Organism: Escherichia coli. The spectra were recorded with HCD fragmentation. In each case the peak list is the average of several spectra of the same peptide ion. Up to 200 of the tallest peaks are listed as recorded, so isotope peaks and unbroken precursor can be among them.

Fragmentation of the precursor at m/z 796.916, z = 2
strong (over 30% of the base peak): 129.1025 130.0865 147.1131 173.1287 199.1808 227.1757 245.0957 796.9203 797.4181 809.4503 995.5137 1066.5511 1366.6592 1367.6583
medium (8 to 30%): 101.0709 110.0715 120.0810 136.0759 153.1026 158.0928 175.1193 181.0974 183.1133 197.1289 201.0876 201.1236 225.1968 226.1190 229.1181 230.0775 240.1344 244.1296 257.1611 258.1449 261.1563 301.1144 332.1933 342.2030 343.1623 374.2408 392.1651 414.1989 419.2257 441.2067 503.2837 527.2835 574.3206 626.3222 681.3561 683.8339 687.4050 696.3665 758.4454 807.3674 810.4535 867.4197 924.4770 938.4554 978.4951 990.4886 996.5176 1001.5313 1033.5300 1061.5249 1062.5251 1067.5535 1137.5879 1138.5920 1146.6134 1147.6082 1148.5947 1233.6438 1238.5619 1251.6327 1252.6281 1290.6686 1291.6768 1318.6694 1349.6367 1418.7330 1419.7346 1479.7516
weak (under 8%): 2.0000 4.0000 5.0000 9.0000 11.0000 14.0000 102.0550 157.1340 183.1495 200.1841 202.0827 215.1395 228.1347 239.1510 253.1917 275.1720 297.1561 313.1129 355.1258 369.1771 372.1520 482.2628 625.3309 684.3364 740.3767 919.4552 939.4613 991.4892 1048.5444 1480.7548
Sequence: LLDNAAADLAAISGQK plus a sodium ion in place of a proton (+21.982 Da), site not determined (0.99)
Source protein: Large ribosomal subunit protein uL5 (rplE, P62399); Taxon: Escherichia coli
Fragment matches:
199.1808 a2
1066.5511 y11
129.1025 y1-18
173.1287 internal IS-28
147.1131 y1
1366.6592 y14
796.9203 prec^2
995.5137 y10
227.1757 b2
797.4181 prec^2 M+1
1367.6583 y14 M+1
130.0865 y1-17
1137.5879 y12
419.2257 y4
1251.6327 y13
1067.5535 y11 M+1
301.1144 internal DNA
230.0775 internal DN
924.4770 y9
258.1449 y2-17
342.2030 b3
1061.5249 b11
1252.6281 y13 M+1
1033.5300 a11
201.1236 internal IS
101.0709 Q immonium
332.1933 y3
996.5176 y10 M+1
1349.6367 y14-17
343.1623 internal LDN
229.1181 internal LD
257.1611 y2-18
1138.5920 y12 M+1
1062.5251 b11 M+1
1290.6686 a14
414.1989 internal LDNA
683.8339 y14^2
527.2835 b5
990.4886 b10
183.1133 internal IS-18
1318.6694 b14
978.4951 y10-17
1291.6768 a14 M+1
1479.7516 y15
626.3222 y13^2
991.4892 b10 M+1
275.1720 y2
200.1841 a2 M+1
740.3767 y15^2
1480.7548 y15 M+1
919.4552 b9
372.1520 internal DNAA
684.3364 y14^2 M+1
1048.5444 y11-18
202.0827 internal DN-28